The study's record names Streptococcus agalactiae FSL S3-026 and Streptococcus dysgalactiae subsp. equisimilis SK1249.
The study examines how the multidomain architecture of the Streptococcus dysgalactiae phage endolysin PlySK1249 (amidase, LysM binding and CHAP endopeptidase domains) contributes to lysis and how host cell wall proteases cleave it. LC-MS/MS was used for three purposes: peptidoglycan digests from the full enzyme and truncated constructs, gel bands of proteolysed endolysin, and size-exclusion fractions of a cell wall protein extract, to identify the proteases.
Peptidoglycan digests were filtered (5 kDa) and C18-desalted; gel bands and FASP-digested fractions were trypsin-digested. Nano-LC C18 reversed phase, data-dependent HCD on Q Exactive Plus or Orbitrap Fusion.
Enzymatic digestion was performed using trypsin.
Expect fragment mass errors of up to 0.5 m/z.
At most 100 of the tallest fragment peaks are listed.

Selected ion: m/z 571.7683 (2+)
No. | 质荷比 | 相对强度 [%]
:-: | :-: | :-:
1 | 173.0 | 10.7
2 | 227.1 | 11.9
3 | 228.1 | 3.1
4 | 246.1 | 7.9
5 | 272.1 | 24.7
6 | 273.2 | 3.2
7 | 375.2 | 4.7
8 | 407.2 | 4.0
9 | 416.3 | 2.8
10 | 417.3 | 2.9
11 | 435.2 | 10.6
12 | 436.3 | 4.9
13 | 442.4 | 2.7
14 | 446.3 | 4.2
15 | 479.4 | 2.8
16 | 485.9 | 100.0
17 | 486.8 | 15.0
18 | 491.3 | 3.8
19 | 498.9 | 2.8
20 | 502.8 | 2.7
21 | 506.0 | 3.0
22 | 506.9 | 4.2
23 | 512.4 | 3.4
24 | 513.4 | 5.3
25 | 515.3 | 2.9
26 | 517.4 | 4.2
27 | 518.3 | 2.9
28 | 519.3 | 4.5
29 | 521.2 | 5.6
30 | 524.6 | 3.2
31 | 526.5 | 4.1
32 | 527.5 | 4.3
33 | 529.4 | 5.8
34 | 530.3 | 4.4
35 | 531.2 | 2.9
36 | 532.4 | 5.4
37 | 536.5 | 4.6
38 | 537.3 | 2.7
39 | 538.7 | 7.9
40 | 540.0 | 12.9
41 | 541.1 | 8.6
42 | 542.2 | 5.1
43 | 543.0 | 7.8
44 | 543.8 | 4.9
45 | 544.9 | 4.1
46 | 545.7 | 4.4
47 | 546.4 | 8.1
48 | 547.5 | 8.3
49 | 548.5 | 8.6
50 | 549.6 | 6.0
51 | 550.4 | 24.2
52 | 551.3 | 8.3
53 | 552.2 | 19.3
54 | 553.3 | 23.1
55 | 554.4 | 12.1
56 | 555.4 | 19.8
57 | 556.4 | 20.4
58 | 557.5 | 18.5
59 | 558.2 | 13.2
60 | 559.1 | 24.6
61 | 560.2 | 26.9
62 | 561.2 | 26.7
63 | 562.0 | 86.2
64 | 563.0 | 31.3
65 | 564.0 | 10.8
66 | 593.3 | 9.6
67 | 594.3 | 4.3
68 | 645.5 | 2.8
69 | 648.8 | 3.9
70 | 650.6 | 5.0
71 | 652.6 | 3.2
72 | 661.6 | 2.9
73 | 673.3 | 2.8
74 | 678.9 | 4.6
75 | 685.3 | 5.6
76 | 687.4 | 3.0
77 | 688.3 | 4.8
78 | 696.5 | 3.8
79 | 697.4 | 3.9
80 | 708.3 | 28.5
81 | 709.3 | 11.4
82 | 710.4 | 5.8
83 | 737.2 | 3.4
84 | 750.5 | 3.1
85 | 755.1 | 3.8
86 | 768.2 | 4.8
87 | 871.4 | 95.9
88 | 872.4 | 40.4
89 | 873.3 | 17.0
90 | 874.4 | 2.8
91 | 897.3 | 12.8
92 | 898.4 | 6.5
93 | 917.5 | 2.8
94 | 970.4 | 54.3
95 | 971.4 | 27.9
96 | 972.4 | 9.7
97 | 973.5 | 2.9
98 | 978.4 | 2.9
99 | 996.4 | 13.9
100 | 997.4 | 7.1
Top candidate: TAVYDM[+15.9949]AEVK
Estimated confidence: 0.90
Elemental formula: C49H79N11O18S | Monoisotopic mass: 1141.5325 Da | Mass error: -9.2 ppm | Explained intensity: 42% | Bond coverage: 8 of 9 | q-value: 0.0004 | Organism: Streptococcus agalactiae | Precursor neutral mass: 1141.522 Da
Matched peaks: b2 173.0; y2 246.1; b3 272.1; y3 375.2; a4 407.2; b4 435.2; y4 446.3; y8^2 485.9; y5 593.3; y5+i 594.3; b6 697.4; y6 708.3; y6+i 709.3; b7 768.2; y7 871.4; y7+i 872.4; b8 897.3; b8+i 898.4; y8 970.4; y8+i 971.4; b9-H2O 978.4; b9 996.4; b9+i 997.4